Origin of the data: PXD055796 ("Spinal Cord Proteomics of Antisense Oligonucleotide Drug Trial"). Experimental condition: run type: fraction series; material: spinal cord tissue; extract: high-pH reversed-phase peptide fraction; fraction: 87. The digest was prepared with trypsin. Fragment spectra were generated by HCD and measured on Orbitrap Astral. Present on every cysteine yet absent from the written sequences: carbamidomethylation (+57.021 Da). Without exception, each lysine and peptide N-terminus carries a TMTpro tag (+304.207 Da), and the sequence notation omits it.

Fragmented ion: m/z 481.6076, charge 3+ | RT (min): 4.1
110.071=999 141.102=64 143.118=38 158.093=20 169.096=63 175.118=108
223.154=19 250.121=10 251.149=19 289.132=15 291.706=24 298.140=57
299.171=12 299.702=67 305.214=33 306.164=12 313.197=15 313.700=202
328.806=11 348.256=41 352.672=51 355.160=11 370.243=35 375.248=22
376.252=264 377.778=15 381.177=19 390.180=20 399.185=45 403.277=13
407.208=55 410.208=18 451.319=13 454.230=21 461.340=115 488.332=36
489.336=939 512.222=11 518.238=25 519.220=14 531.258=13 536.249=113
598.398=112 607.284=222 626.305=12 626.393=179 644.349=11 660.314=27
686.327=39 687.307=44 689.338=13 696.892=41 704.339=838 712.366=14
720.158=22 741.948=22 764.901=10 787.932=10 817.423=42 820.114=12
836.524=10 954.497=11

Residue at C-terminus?
Arginine, i.e. R.

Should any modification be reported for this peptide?
None to report.

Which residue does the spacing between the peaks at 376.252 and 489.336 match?
Gap: 113.084 | Match: leucine or isoleucine (L/I) | Residue mass: 113.084

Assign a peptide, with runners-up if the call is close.
* AIHLPAETMR - confident, 99%

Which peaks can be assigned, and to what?
mz,ion
175.12,y_1
306.16,y_2
407.21,y_3
536.25,y_4
607.28,y_5
704.34,y_6
352.67,y_6++
817.42,y_7
376.25,b_1
489.34,b_2
626.39,b_3
313.70,b_3++
370.24,b_4++
836.52,b_5
158.09,y_1-NH3
289.13,y_2-NH3
390.18,y_3-NH3
518.24,y_4-H2O
519.22,y_4-NH3
686.33,y_6-H2O
687.31,y_6-NH3
348.26,a_1
461.34,a_2
598.40,a_3
141.10,PA-CO internal
169.10,PA internal
223.15,IH-CO internal
251.15,IH internal
298.14,PAE internal
399.19,PAET internal
110.07,imm(H)
305.21,whole tag

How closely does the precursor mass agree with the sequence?
Error -1.8 ppm vs. calculated m/z 481.6085.

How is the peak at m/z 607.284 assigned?
mz=607.284; ion=y_5; description=the last 5 residues (AETMR), charge 1+